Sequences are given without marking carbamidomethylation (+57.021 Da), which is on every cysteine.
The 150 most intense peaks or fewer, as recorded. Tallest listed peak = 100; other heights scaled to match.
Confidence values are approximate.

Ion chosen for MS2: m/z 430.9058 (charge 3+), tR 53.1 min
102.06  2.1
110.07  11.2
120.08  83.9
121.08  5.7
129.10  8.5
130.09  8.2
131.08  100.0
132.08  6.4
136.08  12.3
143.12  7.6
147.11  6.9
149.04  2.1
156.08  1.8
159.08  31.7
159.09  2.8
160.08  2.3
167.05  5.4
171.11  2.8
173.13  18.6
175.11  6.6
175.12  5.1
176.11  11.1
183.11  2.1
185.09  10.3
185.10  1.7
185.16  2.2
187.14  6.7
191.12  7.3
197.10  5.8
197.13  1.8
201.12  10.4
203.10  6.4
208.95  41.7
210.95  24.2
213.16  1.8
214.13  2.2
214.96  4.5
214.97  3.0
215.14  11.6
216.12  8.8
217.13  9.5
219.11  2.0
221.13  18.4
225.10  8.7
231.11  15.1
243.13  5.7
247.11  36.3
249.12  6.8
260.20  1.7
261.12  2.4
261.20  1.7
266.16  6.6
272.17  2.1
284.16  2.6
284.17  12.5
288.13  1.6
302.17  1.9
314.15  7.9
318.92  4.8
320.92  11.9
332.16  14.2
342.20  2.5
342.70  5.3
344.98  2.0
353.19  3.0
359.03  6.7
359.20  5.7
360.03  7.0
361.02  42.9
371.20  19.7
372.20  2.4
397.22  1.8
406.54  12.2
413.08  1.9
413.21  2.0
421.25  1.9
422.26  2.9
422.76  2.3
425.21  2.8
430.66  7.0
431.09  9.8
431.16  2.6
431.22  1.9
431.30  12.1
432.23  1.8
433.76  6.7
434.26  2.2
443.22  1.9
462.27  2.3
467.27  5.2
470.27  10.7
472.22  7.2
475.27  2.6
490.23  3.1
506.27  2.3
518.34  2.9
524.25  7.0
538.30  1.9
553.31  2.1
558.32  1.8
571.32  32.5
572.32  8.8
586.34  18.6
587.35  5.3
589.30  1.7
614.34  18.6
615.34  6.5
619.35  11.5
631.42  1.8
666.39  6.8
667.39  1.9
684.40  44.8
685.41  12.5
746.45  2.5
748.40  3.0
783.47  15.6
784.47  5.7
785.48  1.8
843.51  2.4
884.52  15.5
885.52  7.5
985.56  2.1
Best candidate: SAFTTVLTVSHK (very high, 99%)
Calculated monoisotopic mass: 1289.6980 Da | Error: -1.8 ppm | Share of listed intensity explained: 58% | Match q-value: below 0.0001 | Source protein: DmX-like protein 2 (Dmxl2, Q8BPN8) | Residues: 631-642 | Species: Mus musculus | Observed mass: 1289.696 Da | Order not fixed by the main ion series: S1-A2
Peak identities: 110.07 imm H | 120.08 imm F | 121.08 imm F isotope | 129.10 y1-H2O | 130.09 y1-NH3 | 131.08 a2 | 132.08 a2 isotope | 147.11 y1 | 159.08 b2 | 160.08 b2 isotope | 173.13 internal TV-CO | 175.11 internal TT-CO | 183.11 internal TV-H2O | 185.09 internal TT-H2O | 185.16 internal VL-CO | 187.14 internal LT-CO | 191.12 internal AF-CO | 197.10 internal SH-CO | 197.13 internal LT-H2O | 201.12 internal TV | 203.10 internal TT | 213.16 internal VL | 215.14 internal LT | 219.11 internal AF | 221.13 internal FT-CO | 225.10 internal SH | 231.11 internal FT-H2O | 249.12 internal FT | 266.16 y2-H2O | 284.17 y2 | 288.13 b3-H2O | 302.17 internal TTV | 342.70 y6^2+ | 353.19 y3-H2O | 371.20 y3 | 372.20 y3 isotope | 425.21 internal TVSH | 433.76 y8-H2O^2+ | 434.26 y8-H2O^2+ isotope | 470.27 y4 | 490.23 b5-H2O | 553.31 y5-H2O | 571.32 y5 | 572.32 y5 isotope | 589.30 b6-H2O | 666.39 y6-H2O | 667.39 y6-H2O isotope | 684.40 y6 | 685.41 y6 isotope | 783.47 y7 | 784.47 y7 isotope | 785.48 y7 2nd isotope | 884.52 y8 | 885.52 y8 isotope | 985.56 y9

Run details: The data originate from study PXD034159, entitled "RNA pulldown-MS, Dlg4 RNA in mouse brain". organism=Mus musculus. Digestion enzyme: trypsin. Instrument = Q Exactive HF.